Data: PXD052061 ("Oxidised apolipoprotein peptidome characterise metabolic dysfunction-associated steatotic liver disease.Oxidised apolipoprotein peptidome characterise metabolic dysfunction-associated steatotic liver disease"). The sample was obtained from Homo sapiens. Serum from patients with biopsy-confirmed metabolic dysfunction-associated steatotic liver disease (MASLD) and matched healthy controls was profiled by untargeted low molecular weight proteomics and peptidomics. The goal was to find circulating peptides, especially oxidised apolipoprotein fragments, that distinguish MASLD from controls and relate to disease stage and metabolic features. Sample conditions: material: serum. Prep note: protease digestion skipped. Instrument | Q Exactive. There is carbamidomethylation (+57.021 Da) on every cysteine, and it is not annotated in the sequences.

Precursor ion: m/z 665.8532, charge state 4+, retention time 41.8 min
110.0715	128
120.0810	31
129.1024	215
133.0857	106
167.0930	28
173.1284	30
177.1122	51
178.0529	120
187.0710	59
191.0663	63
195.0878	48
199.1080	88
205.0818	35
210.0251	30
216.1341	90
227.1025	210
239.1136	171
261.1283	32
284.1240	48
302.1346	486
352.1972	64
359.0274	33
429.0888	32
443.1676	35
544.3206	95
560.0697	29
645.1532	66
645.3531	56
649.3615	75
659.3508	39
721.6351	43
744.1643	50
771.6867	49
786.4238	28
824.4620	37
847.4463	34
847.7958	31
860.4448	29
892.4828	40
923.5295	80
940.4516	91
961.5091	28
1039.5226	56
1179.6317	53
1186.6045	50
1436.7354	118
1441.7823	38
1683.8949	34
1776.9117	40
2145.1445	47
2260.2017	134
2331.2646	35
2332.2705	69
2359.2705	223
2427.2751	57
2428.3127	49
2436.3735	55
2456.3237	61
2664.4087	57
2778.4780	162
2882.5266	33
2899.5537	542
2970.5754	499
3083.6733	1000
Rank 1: SKM[Oxidation]LTPEHVFIHPGWKLLEVPEG
Estimated probability: 0.90
Calculated mass: 2659.3832 Da; Precursor error: +0.2 ppm; Cleavages seen: 9 of 22; Measured neutral mass: 2659.384 Da; Order not shown by the fragments: S1-K2, M3-H8, I11-H12, P13-W15, K16-E19, E22-G23
Annotation: 110.0715 (imm(H)), 120.0810 (imm(F)), 187.0710 (y2-H2O+), 199.1080 (b2-NH3+), 205.0818 (y2+), 216.1341 (b2+), 284.1240 (y3-H2O+), 302.1346 (y3+), 940.4516 (b8+), 1039.5226 (b9+), 1186.6045 (b10+), 1436.7354 (b12+), 1776.9117 (b15+), 2260.2017 (b19+), 2331.2646 (a20+), 2332.2705 (a20+ M+1), 2359.2705 (b20+), 2427.2751 (y21-H2O+), 2428.3127 (a21+), 2456.3237 (b21+)